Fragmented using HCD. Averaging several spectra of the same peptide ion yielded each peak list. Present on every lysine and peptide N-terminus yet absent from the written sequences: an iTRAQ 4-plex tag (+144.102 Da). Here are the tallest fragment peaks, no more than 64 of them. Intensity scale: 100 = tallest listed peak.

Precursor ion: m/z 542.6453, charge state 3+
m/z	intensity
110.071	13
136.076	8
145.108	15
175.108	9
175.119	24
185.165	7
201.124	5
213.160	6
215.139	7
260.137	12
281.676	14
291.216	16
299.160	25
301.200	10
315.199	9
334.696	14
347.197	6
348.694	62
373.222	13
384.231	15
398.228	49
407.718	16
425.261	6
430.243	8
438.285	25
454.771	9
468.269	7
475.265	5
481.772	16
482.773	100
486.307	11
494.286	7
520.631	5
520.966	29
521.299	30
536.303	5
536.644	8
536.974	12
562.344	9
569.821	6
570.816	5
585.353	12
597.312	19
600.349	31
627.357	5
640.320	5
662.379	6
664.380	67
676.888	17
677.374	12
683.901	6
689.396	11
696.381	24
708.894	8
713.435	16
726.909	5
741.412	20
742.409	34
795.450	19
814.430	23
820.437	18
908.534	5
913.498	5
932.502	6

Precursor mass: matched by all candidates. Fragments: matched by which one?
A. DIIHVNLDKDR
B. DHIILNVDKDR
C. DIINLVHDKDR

Option C.

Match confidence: very high
Annotation:
110.07 imm. H
145.11 tag ion
175.12 y1
260.14 b1
281.68 y3++
373.22 b2
407.72 y5++
486.31 b3
536.64 precursor-H2O+++
536.97 precursor-NH3+++
562.34 y3
570.82 y8++
600.35 b4
627.36 y9++
640.32 int(HDKD)
677.37 y4
683.90 y10++
713.44 b5
814.43 y5
913.50 y6